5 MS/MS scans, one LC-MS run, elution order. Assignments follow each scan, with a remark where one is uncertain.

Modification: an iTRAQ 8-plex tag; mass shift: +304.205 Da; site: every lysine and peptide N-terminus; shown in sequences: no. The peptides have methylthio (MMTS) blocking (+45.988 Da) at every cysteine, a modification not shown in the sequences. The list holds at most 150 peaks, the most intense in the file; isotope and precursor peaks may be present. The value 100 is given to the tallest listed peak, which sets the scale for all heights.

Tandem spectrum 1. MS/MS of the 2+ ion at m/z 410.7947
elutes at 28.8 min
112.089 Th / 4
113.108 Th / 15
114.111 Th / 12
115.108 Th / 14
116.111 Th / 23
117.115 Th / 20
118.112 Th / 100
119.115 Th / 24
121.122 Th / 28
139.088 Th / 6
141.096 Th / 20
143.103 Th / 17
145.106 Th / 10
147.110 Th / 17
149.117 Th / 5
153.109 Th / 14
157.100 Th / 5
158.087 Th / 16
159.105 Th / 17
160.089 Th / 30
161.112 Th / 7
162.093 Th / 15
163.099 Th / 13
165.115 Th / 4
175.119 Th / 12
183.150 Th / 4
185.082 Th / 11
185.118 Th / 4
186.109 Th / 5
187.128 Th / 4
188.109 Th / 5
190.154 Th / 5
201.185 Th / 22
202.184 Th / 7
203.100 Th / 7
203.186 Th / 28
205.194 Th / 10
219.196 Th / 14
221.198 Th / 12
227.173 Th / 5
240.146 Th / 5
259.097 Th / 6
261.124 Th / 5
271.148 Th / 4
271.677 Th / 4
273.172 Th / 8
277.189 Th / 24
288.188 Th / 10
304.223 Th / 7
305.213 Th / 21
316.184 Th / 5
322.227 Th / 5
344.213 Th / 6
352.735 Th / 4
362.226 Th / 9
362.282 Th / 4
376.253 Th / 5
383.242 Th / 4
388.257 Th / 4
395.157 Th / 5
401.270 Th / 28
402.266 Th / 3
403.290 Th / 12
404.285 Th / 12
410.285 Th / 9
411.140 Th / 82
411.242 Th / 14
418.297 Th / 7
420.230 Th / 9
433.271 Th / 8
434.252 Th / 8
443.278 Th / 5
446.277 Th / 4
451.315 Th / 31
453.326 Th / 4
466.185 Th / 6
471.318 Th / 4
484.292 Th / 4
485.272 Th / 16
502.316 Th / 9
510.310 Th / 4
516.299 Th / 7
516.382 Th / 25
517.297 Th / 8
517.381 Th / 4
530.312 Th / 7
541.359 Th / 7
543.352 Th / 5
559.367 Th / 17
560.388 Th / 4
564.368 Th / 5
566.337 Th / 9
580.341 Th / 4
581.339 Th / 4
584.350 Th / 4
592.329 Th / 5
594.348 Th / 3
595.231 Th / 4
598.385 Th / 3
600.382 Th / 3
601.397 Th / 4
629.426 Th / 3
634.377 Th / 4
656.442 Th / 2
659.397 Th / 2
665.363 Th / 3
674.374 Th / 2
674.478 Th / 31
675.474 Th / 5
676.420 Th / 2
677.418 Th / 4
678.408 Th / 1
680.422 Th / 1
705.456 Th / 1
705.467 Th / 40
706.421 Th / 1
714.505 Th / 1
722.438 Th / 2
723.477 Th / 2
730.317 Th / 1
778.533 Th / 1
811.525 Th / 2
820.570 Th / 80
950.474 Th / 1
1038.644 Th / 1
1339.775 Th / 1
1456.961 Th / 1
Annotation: none
Best match: none found

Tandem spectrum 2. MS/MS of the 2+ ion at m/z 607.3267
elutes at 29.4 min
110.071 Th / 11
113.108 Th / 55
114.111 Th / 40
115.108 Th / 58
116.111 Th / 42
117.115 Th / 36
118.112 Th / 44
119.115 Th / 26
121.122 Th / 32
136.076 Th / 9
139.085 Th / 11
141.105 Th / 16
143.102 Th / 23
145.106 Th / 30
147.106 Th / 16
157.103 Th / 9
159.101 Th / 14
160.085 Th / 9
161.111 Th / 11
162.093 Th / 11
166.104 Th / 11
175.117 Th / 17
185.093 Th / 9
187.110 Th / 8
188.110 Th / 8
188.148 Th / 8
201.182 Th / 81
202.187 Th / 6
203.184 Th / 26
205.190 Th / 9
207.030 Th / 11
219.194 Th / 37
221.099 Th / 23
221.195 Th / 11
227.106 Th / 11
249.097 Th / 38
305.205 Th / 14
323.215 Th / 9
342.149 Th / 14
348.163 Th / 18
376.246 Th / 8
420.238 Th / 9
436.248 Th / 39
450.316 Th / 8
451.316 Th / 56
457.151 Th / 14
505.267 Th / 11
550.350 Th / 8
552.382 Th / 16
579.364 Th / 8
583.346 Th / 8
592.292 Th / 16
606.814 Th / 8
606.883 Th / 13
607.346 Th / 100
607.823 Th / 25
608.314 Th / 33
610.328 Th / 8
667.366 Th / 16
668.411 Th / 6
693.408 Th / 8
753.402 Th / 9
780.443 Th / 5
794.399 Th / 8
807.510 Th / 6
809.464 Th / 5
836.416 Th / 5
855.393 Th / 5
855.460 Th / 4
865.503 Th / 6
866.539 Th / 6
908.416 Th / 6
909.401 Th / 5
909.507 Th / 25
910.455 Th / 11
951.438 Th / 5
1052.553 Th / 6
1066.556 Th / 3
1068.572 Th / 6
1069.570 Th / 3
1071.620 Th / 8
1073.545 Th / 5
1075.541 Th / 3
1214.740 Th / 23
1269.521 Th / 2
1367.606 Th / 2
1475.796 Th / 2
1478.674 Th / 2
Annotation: none
Best match: no peptide assigned

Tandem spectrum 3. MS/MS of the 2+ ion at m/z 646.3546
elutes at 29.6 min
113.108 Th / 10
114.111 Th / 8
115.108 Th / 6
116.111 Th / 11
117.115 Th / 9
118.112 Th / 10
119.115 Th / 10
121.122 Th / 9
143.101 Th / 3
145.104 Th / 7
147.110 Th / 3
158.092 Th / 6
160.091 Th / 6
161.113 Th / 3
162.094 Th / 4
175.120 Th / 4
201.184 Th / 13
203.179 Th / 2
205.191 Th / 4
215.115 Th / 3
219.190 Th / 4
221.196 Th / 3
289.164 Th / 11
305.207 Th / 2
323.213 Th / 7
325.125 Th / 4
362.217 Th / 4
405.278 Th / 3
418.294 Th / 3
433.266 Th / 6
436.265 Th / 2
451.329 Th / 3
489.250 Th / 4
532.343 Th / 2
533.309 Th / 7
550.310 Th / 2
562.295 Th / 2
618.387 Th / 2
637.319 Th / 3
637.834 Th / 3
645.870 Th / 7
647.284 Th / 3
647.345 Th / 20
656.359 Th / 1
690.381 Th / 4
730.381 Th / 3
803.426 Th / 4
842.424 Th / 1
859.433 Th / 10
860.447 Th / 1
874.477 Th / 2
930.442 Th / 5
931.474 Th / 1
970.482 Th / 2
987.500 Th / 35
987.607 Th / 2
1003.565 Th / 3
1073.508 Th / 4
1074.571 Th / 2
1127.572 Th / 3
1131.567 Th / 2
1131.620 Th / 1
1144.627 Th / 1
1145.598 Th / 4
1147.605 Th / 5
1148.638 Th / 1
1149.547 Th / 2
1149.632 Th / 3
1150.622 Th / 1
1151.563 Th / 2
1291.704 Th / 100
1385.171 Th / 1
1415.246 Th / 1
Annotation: y1 at 175.120, y3 at 289.164, y5 at 489.250, y7 at 730.381, y8 at 859.433, b2 at 433.266, b4 at 690.381, b6 at 874.477, y1-17 at 158.092, y2-17 at 215.115, a2 at 405.278, precursor-17^2 at 637.834, precursor at 1291.704, reporter ion at 113.108, reporter ion at 114.111, reporter ion at 115.108, reporter ion at 116.111, reporter ion at 117.115, reporter ion at 118.112, reporter ion at 119.115, reporter ion at 121.122
Best match: GAEQLAEGGR (0.75); or none of these (0.25)

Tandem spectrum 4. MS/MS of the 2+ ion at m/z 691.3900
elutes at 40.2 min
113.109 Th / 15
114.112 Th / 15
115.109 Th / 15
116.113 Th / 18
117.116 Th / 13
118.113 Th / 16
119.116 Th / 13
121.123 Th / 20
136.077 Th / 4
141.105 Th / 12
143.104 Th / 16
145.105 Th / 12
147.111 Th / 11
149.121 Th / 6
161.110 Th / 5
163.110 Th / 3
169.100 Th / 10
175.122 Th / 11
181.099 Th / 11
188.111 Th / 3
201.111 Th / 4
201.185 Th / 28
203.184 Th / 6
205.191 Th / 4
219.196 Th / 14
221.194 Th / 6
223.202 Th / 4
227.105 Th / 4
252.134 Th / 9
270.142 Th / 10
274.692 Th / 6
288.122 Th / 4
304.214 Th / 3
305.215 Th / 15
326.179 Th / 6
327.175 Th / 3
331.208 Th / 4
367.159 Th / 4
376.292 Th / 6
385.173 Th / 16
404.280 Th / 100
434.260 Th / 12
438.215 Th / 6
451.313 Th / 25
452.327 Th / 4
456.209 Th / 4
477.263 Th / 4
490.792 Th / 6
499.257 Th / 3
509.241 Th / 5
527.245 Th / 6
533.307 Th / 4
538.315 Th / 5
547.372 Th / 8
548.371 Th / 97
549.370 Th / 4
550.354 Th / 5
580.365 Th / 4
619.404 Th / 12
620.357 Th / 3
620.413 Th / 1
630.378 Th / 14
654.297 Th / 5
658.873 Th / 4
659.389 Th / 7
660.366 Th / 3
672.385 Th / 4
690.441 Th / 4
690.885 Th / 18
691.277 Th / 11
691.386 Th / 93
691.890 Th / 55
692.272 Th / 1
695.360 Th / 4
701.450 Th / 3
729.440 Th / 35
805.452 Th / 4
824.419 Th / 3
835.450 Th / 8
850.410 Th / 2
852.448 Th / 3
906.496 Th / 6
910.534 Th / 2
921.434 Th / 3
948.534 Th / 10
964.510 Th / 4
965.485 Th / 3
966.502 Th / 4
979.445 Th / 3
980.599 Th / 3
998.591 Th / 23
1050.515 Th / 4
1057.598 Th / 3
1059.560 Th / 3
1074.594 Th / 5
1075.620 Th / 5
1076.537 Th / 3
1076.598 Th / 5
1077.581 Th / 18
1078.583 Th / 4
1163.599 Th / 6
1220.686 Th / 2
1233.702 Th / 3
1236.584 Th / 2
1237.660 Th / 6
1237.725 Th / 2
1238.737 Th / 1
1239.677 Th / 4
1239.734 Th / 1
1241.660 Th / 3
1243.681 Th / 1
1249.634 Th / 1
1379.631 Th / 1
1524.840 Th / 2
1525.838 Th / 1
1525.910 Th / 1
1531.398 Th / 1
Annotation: y1 at 175.122, y5 at 672.385, y6 at 835.450, y7 at 948.534, b1 at 434.260, Y immonium at 136.077, intact tag at 305.215, reporter ion at 113.109, reporter ion at 114.112, reporter ion at 115.109, reporter ion at 116.113, reporter ion at 117.116, reporter ion at 118.113, reporter ion at 119.116
Best match: ELYQQLQR (0.60); or none of these (0.40)

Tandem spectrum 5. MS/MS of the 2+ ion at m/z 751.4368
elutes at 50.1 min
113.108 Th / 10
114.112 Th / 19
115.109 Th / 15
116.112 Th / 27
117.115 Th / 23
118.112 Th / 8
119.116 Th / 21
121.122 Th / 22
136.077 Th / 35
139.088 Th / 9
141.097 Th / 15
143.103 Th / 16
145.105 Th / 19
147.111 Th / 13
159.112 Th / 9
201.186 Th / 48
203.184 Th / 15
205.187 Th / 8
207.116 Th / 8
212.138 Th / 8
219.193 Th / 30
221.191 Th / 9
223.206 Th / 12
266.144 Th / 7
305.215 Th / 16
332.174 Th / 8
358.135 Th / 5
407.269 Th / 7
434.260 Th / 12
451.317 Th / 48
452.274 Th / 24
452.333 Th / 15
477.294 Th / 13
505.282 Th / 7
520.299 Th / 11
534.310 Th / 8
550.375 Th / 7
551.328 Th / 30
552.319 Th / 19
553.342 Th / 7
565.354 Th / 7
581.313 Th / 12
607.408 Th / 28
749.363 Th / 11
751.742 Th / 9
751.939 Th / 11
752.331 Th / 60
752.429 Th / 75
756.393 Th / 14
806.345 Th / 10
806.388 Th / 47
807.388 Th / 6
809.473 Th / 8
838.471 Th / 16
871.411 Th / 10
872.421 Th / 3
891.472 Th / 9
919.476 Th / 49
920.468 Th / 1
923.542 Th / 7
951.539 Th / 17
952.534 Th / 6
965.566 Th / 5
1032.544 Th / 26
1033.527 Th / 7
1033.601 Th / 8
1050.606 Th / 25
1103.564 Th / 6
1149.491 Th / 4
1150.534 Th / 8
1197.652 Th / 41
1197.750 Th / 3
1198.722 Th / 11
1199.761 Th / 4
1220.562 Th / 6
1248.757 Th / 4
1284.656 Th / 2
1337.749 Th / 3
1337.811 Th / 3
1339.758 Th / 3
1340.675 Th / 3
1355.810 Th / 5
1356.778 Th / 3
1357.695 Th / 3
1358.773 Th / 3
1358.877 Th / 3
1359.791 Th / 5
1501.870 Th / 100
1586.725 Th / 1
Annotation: none
Best match: unidentified

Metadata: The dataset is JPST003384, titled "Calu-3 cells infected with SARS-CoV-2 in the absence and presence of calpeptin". Sample origin: Homo sapiens. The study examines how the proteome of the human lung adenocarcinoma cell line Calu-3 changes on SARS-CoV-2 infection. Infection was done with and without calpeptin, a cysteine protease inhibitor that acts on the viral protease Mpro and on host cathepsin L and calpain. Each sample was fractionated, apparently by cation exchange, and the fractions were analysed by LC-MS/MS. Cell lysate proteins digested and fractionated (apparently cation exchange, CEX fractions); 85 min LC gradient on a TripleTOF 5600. Experimental condition: strain: Calu-3; material: cells. Protein cleavage by trypsin. MS instrument: TripleTOF 5600.